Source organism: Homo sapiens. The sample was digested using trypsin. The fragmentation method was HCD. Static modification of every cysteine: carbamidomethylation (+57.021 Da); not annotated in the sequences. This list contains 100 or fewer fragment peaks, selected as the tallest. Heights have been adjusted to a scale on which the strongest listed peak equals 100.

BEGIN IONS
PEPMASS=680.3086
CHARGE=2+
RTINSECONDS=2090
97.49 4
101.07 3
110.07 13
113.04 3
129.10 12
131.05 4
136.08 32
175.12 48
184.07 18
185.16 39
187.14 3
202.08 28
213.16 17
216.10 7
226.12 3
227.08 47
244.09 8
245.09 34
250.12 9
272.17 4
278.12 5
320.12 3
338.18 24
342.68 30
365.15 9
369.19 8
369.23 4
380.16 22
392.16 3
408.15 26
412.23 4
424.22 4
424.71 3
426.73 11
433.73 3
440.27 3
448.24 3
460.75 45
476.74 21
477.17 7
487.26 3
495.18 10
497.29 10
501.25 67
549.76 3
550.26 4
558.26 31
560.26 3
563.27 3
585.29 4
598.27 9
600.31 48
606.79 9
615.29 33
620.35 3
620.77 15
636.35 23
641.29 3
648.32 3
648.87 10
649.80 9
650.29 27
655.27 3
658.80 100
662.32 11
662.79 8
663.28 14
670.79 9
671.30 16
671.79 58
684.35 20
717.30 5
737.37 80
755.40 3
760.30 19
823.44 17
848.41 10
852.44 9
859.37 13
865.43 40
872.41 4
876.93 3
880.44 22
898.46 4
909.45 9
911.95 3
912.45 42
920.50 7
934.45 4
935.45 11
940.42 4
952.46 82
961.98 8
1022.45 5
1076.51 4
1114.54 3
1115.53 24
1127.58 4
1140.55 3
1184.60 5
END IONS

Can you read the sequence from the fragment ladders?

Precursor m/z = 680.3086, charge = 2+, neutral mass = 1358.603 Da.

For the y series, read from the C-terminus and start from water plus a proton (19.018):
y1 175.12: +156.10 = R
y2 338.18: +163.06 = Y
y3 501.25: +163.07 = Y
y4 600.31: +99.06 = V
y5 737.37: +137.06 = H
y6 865.43: +128.06 = Q
y7 952.46: +87.03 = S
y8 1115.53: +163.07 = Y
Subtract the last y ion from the whole peptide (MH+): 244.08 = maybe D + E, or M(+15.99) + P; order not shown

The b series is read from the N-terminus and starts from a proton (1.007):
b1 131.05: +130.04 = S with the terminal +43.01
b2 245.09: +114.04 = N
b3 408.15: +163.06 = Y
b4 495.18: +87.03 = S
b6 760.30: +265.12 = maybe H + Q; order not shown
b7 859.37: +99.07 = V
Taking water and the last b ion from MH+ leaves 482.23 = unidentified residues

The spectrum is assigned to (+43.01)-SNYSQHVYYR, calculated mass 1358.600 Da.

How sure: 99%
Identified fragments: 952.46 -> y_7; 737.37 -> y_5; 501.25 -> y_3; 671.79 -> precursor-NH3^2+; 600.31 -> y_4; 175.12 -> y_1; 227.08 -> b_2-H2O; 865.43 -> y_6; 245.09 -> b_2; 615.29 -> y_9^2+; 136.08 -> immonium Y; 558.26 -> y_8^2+; 408.15 -> b_3; 1115.53 -> y_8; 338.18 -> y_2; 380.16 -> a_3; 476.74 -> y_7^2+; 760.30 -> b_6; 671.30 -> precursor-H2O^2+; 859.37 -> b_7; 110.07 -> immonium H; 935.45 -> y_7-NH3; 495.18 -> b_4; 848.41 -> y_6-NH3; 365.15 -> int(NYS); 250.12 -> int(NY-CO); 369.19 -> y_5^2+; 216.10 -> int(SQ); 477.17 -> b_4-H2O; 278.12 -> int(NY); 934.45 -> y_7-H2O; 131.05 -> b_1; 550.26 -> y_8-NH3^2+ iso1; 563.27 -> int(HVYY); 424.71 -> y_6-NH3^2+; 101.07 -> immonium Q; 549.76 -> y_8-NH3^2+